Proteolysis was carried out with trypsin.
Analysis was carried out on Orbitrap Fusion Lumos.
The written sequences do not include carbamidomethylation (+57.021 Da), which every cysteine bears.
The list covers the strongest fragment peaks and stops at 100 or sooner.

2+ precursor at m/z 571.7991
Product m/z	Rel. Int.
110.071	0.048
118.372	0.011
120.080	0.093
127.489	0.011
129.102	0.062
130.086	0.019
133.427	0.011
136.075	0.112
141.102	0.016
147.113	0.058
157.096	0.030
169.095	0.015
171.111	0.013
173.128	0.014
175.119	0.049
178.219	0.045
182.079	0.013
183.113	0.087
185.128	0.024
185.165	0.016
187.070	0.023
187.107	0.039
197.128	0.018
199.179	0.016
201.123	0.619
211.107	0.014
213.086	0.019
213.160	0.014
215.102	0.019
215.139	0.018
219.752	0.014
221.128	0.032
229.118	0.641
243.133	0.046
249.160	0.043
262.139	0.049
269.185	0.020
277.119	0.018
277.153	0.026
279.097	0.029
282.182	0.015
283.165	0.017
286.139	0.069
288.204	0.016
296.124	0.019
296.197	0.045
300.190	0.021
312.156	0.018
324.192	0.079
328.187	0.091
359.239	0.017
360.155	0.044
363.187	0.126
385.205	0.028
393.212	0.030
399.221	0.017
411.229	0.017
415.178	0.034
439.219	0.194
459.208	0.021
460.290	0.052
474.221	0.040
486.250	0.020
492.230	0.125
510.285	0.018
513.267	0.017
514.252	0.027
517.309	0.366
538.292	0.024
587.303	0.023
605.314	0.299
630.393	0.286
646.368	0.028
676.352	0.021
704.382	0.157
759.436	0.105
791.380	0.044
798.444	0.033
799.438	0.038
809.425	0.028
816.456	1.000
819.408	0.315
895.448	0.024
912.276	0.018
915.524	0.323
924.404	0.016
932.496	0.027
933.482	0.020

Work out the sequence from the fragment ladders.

The neutral mass is 1141.584 Da for the 2+ precursor at m/z 571.7991.

y-ion series, C-terminus onward, starting at 19.018 (water plus a proton):
y1 147.113: +128.095 = K
y2 262.139: +115.026 = D
y3 363.187: +101.048 = T
y4 492.230: +129.043 = E
y5 605.314: +113.084 = L/I
y6 704.382: +99.068 = V
y7 819.408: +115.026 = D
y8 932.496: +113.088 = L/I
Whole peptide (MH+) minus the last y ion: 210.09 = residues left unassigned

Starting from a proton (1.007), the b series reads from the N-terminus:
b? 211.107: +210.100 = residues left unassigned
b? 324.192: +113.085 = L/I
b? 439.219: +115.027 = D
b? 538.292: +99.073 = V

Sequence with mass gaps: [210.100]LDVLETDK. L stands for leucine or isoleucine, which have the same mass.

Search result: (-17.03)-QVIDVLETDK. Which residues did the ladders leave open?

The gap of 210.100 is (-17.03)-QV, calculated 210.100.
Peptide mass: 1141.587 Da (calculated).

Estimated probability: 0.99
Identified fragments: y1-H2O = 129.10; y1-NH3 = 130.09; y1 = 147.11; a2 = 183.11; b2 = 211.11; y2 = 262.14; a3 = 296.20; b3 = 324.19; y3 = 363.19; b4 = 439.22; LETD internal = 459.21; y4-H2O = 474.22; y4 = 492.23; b5 = 538.29; y5-H2O = 587.30; y5 = 605.31; y6 = 704.38; y7 = 819.41; y8 = 932.50
Likely co-fragmented peptide: DLVGELGTALR (2+, m/z 572.32): y1 = 175.12; b2 = 229.12; y2 = 288.20; b3 = 328.19; y3 = 359.24; b4 = 385.21; y4 = 460.29; b5 = 514.25; y5 = 517.31; y6 = 630.39; y7 = 759.44; y8 = 816.46; y9 = 915.52